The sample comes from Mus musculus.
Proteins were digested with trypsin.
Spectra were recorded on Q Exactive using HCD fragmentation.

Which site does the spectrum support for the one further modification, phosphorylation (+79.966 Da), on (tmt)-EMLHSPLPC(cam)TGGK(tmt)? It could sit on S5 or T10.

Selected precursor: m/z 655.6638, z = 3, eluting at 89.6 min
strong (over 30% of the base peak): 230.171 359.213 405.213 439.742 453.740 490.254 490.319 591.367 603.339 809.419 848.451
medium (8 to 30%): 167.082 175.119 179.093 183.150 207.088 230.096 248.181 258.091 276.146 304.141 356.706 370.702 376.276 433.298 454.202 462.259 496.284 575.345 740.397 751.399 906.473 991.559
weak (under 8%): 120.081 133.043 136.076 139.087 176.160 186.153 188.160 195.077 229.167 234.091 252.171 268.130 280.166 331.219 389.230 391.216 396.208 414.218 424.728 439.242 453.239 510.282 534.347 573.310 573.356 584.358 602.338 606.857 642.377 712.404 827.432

It sits on S5: (tmt)-EMLHS(ph)PLPC(cam)TGGK(tmt). Modification at S5 explains y4 at 591.367, y5 at 751.399 and y6 at 848.451; modification at T10 does not.

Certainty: very high
Peak assignments: b3 = 603.339; cleaved tag = 230.171; b5-H3PO4(2+) = 405.213; b6-H3PO4(2+) = 453.740; b2 = 490.254; y6 = 848.451; y4 = 591.367; y3 = 490.319; b1 = 359.213; b5-H3PO4 = 809.419; y5 = 751.399; y1 = 376.276; a3 = 575.345; int(PC(cam)-CO) = 230.096; int(PC(cam)) = 258.091; y2 = 433.298; b4(2+) = 370.702; a2 = 462.259; b6-H3PO4 = 906.473; b5(2+) = 454.202; b4 = 740.397; b7-H3PO4(2+) = 510.282; y6(2+) = 424.728; a4 = 712.404; a1 = 331.219; y4-H2O = 573.356; immonium C(cam) = 133.043